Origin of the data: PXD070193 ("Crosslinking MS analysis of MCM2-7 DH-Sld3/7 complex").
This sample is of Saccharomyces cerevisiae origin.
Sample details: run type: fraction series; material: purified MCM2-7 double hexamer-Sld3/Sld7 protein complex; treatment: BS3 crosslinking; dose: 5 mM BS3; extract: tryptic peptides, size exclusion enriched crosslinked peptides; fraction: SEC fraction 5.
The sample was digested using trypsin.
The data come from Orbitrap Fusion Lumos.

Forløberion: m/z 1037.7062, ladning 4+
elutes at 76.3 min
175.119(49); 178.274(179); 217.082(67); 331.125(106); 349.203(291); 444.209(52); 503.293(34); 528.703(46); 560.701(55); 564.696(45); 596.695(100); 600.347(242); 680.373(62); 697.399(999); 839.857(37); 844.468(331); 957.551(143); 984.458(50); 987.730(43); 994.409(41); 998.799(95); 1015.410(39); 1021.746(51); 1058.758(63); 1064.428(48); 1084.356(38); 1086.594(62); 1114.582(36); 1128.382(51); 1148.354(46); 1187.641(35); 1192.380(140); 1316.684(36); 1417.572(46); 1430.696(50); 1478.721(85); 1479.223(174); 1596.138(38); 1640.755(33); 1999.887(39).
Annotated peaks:
175.119 → y1 +R
503.293 → y4 +NLT
600.347 → y5 +P
697.399 → y6 +P
349.203 → y6²⁺
844.468 → y7 +F
957.551 → y8 +L
1086.594 → y9 +E
1187.641 → y10 +T
1316.684 → y11 +E
1114.582 → y19²⁺
1478.721 → y26²⁺
217.082 → b2 +SE
331.125 → b3 +N
444.209 → b4 +L
1192.380 → b10
1596.138 → b28²⁺
680.373 → y6-NH3
1128.382 → b10-CH4SO
1479.223 → y26²⁺ iso1
Sequence: SENLMDTTM[Oxidation]DPPSSMNDALREVVEDETELFPPNLTR + a calcium ion in place of two protons (+37.947 Da) (site open)
Estimated confidence: very weak
Close rivals: SENLM[Oxidation]DTTMDPPSSMNDALREVVEDETELFPPNLTR with a calcium ion in place of two protons (+37.947 Da) (unlocalised) (very weak)
The site of the modification is ambiguous.
Observed mass: 4146.796 Da